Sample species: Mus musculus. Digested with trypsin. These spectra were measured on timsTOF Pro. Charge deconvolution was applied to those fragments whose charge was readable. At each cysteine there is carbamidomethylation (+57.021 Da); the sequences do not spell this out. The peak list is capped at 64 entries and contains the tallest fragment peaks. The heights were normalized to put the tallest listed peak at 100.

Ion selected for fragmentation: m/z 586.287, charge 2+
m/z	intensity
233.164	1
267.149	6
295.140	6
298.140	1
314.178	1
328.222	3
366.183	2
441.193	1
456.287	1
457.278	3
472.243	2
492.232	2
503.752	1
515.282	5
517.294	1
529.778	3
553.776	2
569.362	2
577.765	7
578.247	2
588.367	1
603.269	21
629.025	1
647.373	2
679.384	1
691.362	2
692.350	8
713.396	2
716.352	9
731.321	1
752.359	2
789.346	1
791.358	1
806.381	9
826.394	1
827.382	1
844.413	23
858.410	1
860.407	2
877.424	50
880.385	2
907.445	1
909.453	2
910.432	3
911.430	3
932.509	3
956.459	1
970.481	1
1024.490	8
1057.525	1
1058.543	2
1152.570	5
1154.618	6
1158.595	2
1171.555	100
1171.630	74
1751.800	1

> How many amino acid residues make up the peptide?
The peptide has 9 residues.

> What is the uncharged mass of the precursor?
1170.559 Da, i.e. (m/z − 1.00728) × 2.

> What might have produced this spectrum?
  FFANK(lac)ETDK | 90%

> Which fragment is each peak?
parent	1171.555
y7	877.424
y6	806.381
y8	1024.490
y5	692.350
parent-NH3(2+)	577.765
b2	295.140
a2	267.149
b7 13C	911.430
b7	910.432
y7-NH3	860.407
y4	492.232
b3	366.183
y8-H2O(2+)	503.752
b6-H2O	791.358

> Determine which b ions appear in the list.
b2, b3 and b7.

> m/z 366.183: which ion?
mz=366.183; ion=b3; description=the first 3 residues (FFA), charge 1+

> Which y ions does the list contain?
y4, y5, y6, y7 and y8.